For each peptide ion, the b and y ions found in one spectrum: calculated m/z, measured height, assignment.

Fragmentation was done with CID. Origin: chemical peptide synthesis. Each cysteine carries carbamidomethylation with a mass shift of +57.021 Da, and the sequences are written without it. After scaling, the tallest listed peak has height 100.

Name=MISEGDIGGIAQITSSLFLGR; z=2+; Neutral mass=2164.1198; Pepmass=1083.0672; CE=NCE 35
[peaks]
{332.164, 1} "b3",
{345.224, 6} "y3",
{461.206, 1} "b4",
{492.293, 18} "y4",
{518.228, 1} "b5",
{561.319, 2} "y10++",
{605.377, 13} "y5",
{633.255, 9} "b6",
{653.380, 3} "y12++",
{692.409, 27} "y6",
{710.401, 6} "y14++",
{746.339, 19} "b7",
{766.943, 7} "y15++",
{779.441, 41} "y7",
{803.360, 7} "b8",
{824.457, 3} "y16++",
{852.968, 4} "y17++",
{860.382, 16} "b9",
{880.489, 77} "y8",
{917.489, 17} "y18++",
{961.005, 44} "y19++",
{973.466, 37} "b10",
{993.573, 60} "y9",
{1017.547, 13} "y20++",
{1044.503, 24} "b11",
{1121.631, 56} "y10",
{1172.562, 22} "b12",
{1192.668, 100} "y11",
{1285.646, 30} "b13",
{1305.753, 12} "y12",
{1362.774, 29} "y13",
{1386.693, 18} "b14",
{1419.795, 89} "y14",
{1473.725, 6} "b15",
{1532.880, 21} "y15",
{1560.757, 6} "b16",
{1647.906, 4} "y16",
{1673.841, 13} "b17",
{1704.928, 6} "y17",
{1820.910, 12} "b18",
{1921.003, 3} "y19",
{1933.994, 10} "b19",
{1991.015, 10} "b20"
$$$$

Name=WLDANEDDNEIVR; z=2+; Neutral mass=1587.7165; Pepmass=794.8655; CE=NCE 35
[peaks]
{274.187, 9} "y2",
{300.171, 15} "b2",
{373.196, 3} "y6++",
{387.271, 12} "y3",
{415.198, 13} "b3",
{486.235, 8} "b4",
{495.230, 1} "y8++",
{516.314, 7} "y4",
{552.252, 2} "y9++",
{587.770, 1} "y10++",
{600.278, 8} "b5",
{630.357, 19} "y5",
{645.284, 4} "y11++",
{701.826, 10} "y12++",
{729.320, 12} "b6",
{745.384, 22} "y6",
{844.347, 8} "b7",
{860.411, 61} "y7",
{959.374, 8} "b8",
{989.453, 40} "y8",
{1073.417, 2} "b9",
{1103.496, 52} "y9",
{1174.533, 29} "y10",
{1202.460, 5} "b10",
{1289.560, 100} "y11",
{1315.544, 5} "b11",
{1402.645, 3} "y12",
{1414.612, 9} "b12"
$$$$

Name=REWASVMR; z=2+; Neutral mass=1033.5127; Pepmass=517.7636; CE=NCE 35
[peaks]
{175.119, 50} "y1",
{272.137, 5} "b4++",
{282.152, 1} "y5++",
{286.151, 16} "b2",
{306.159, 6} "y2",
{365.188, 2} "b6++",
{375.192, 3} "y6++",
{405.228, 9} "y3",
{472.230, 14} "b3",
{492.260, 15} "y4",
{543.267, 7} "b4",
{563.297, 12} "y5",
{630.299, 18} "b5",
{729.368, 61} "b6",
{749.376, 57} "y6",
{860.408, 100} "b7",
{878.419, 55} "y7"
$$$$

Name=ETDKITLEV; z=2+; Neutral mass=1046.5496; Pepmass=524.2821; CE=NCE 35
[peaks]
{231.098, 1} "b2",
{247.129, 9} "y2",
{294.155, 1} "b5++",
{346.124, 1} "b3",
{360.213, 10} "y3",
{401.221, 2} "b7++",
{409.237, 3} "y7++",
{461.261, 7} "y4",
{465.743, 100} "b8++",
{474.219, 10} "b4",
{574.345, 3} "y5",
{587.304, 1} "b5",
{688.351, 5} "b6",
{702.440, 1} "y6",
{801.435, 12} "b7",
{817.467, 7} "y7",
{918.514, 1} "y8",
{930.478, 18} "b8"
$$$$

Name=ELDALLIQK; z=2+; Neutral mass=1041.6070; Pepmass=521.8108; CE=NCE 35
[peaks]
{147.113, 1} "y1",
{243.134, 4} "b2",
{251.173, 1} "y4++",
{275.171, 13} "y2",
{307.715, 1} "y5++",
{343.234, 1} "y6++",
{358.161, 1} "b3",
{388.255, 30} "y3",
{400.747, 6} "y7++",
{429.198, 2} "b4",
{457.289, 1} "y8++",
{501.340, 100} "y4",
{542.282, 4} "b5",
{614.424, 30} "y5",
{655.366, 3} "b6",
{685.461, 8} "y6",
{768.450, 3} "b7",
{800.488, 22} "y7",
{896.509, 3} "b8",
{913.572, 1} "y8"
$$$$

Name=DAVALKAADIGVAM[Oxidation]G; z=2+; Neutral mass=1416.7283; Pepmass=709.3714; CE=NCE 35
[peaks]
{223.075, 6} "y2",
{286.140, 2} "b3",
{294.112, 20} "y3",
{335.200, 1} "b7++",
{357.177, 3} "b4",
{393.180, 3} "y4",
{428.232, 1} "b9++",
{450.202, 56} "y5",
{470.261, 9} "b5",
{474.745, 1} "y10++",
{513.285, 1} "b11++",
{531.287, 1} "y11++",
{563.286, 31} "y6",
{566.805, 2} "y12++",
{598.338, 18} "b13++",
{598.356, 18} "b6",
{616.339, 2} "y13++",
{651.858, 1} "y14++",
{669.393, 6} "b7",
{671.855, 32} "b14++",
{678.313, 44} "y7",
{740.430, 41} "b8",
{749.350, 5} "y8",
{820.387, 10} "y9",
{855.457, 32} "b9",
{948.482, 9} "y10",
{968.541, 100} "b10",
{1025.563, 7} "b11",
{1061.566, 3} "y11",
{1124.631, 36} "b12",
{1132.603, 4} "y12",
{1195.668, 19} "b13",
{1231.672, 1} "y13"
$$$$

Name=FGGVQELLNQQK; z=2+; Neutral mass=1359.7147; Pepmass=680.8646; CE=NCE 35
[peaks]
{205.097, 3} "b2",
{262.119, 13} "b3",
{275.171, 7} "y2",
{361.187, 13} "b4",
{372.224, 3} "y6++",
{403.230, 14} "y3",
{489.246, 17} "b5",
{517.273, 100} "y4",
{550.309, 5} "y9++",
{578.820, 5} "y10++",
{607.330, 5} "y11++",
{618.288, 16} "b6",
{630.357, 70} "y5",
{731.372, 25} "b7",
{743.441, 44} "y6",
{844.456, 52} "b8",
{872.484, 64} "y7",
{958.499, 12} "b9",
{1000.542, 78} "y8",
{1086.558, 12} "b10",
{1099.611, 4} "y9",
{1156.632, 2} "y10",
{1213.654, 1} "y11",
{1214.616, 16} "b11"
$$$$

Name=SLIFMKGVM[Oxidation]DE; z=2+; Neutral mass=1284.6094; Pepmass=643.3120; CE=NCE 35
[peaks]
{201.123, 12} "b2",
{263.087, 28} "y2",
{314.207, 29} "b3",
{360.709, 1} "b6++",
{410.123, 37} "y3",
{413.178, 1} "y7++",
{438.754, 1} "b8++",
{461.276, 16} "b4",
{486.712, 2} "y8++",
{509.191, 3} "y4",
{512.272, 11} "b9++",
{543.254, 57} "y9++",
{566.213, 33} "y5",
{569.785, 14} "b10++",
{592.316, 29} "b5",
{599.796, 1} "y10++",
{694.308, 35} "y6",
{720.411, 19} "b6",
{777.433, 3} "b7",
{825.348, 50} "y7",
{876.501, 49} "b8",
{972.417, 100} "y8",
{1023.537, 52} "b9",
{1085.501, 33} "y9",
{1138.563, 7} "b10"
$$$$

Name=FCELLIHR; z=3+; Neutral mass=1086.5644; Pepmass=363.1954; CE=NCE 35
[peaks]
{156.593, 11} "y2++",
{175.119, 18} "y1",
{213.135, 24} "y3++",
{269.677, 12} "y4++",
{308.106, 40} "b2",
{312.178, 100} "y2",
{326.219, 11} "y5++",
{390.740, 90} "y6++",
{425.262, 83} "y3",
{437.149, 11} "b3",
{457.234, 6} "b7++",
{538.346, 20} "y4",
{550.233, 38} "b4",
{651.430, 8} "y5",
{663.317, 26} "b5",
{776.401, 1} "b6",
{780.473, 1} "y6"
$$$$

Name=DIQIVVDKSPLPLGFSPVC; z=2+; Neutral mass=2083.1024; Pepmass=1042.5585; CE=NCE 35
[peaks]
{357.177, 3} "b3",
{375.170, 8} "y3",
{462.202, 11} "y4",
{470.261, 8} "b4",
{548.306, 1} "b10++",
{569.329, 12} "b5",
{609.270, 2} "y5",
{651.350, 1} "y12++",
{653.374, 1} "b12++",
{666.292, 8} "y6",
{668.398, 13} "b6",
{709.916, 1} "b13++",
{738.427, 1} "b14++",
{758.397, 1} "y14++",
{779.376, 1} "y7",
{783.425, 6} "b7",
{807.932, 4} "y15++",
{811.961, 2} "b15++",
{855.477, 2} "b16++",
{864.474, 8} "y16++",
{876.428, 100} "y8",
{904.004, 2} "b17++",
{911.520, 9} "b8",
{928.503, 6} "y17++",
{953.538, 14} "b18++",
{989.512, 17} "y9",
{998.552, 28} "b9",
{1086.565, 24} "y10",
{1095.604, 2} "b10",
{1173.597, 23} "y11",
{1208.688, 81} "b11",
{1301.692, 8} "y12",
{1305.741, 2} "b12",
{1416.719, 14} "y13",
{1418.825, 16} "b13",
{1475.847, 3} "b14",
{1515.788, 10} "y14",
{1614.856, 3} "y15",
{1622.915, 20} "b15",
{1709.947, 15} "b16",
{1727.940, 1} "y16",
{1807.000, 1} "b17"
$$$$

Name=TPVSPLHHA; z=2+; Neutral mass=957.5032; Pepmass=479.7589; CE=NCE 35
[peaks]
{199.108, 19} "b2",
{227.114, 19} "y2",
{287.658, 31} "y5++",
{298.176, 35} "b3",
{331.174, 4} "y6++",
{364.173, 10} "y3",
{380.709, 35} "y7++",
{385.208, 42} "b4",
{429.235, 92} "y8++",
{435.235, 88} "b8++",
{574.310, 83} "y5",
{595.345, 6} "b6",
{661.342, 100} "y6",
{732.404, 11} "b7",
{760.410, 48} "y7",
{857.463, 1} "y8",
{869.463, 2} "b8"
$$$$

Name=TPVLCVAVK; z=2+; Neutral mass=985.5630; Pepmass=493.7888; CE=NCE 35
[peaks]
{147.113, 3} "y1",
{199.108, 11} "b2",
{246.181, 5} "y2",
{288.662, 1} "y5++",
{298.176, 19} "b3",
{317.218, 5} "y3",
{345.204, 1} "y6++",
{394.739, 18} "y7++",
{411.260, 10} "b4",
{416.287, 5} "y4",
{443.265, 100} "y8++",
{571.291, 2} "b5",
{576.317, 50} "y5",
{670.359, 3} "b6",
{689.401, 67} "y6",
{741.396, 7} "b7",
{788.470, 51} "y7",
{840.465, 8} "b8",
{885.523, 5} "y8"
$$$$

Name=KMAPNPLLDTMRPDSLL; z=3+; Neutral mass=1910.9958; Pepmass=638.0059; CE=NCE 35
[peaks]
{245.186, 2} "y2",
{260.143, 1} "b2",
{320.168, 2} "b6++",
{331.180, 1} "b3",
{332.218, 1} "y3",
{376.710, 3} "b7++",
{416.223, 1} "y7++",
{428.233, 1} "b4",
{433.252, 5} "b8++",
{447.245, 1} "y4",
{466.747, 1} "y8++",
{490.765, 4} "b9++",
{524.261, 2} "y9++",
{541.289, 6} "b10++",
{542.276, 4} "b5",
{544.298, 14} "y5",
{580.803, 4} "y10++",
{606.809, 6} "b11++",
{639.328, 1} "b6",
{684.860, 34} "b12++",
{685.871, 7} "y12++",
{700.399, 7} "y6",
{733.386, 1} "b13++",
{742.893, 1} "y13++",
{752.412, 2} "b7",
{791.419, 4} "y14++",
{831.439, 4} "y7",
{834.416, 25} "b15++",
{865.496, 1} "b8",
{890.958, 100} "b16++",
{932.487, 2} "y8",
{980.523, 2} "b9",
{1047.514, 4} "y9",
{1081.571, 1} "b10",
{1160.598, 1} "y10",
{1212.612, 1} "b11"
$$$$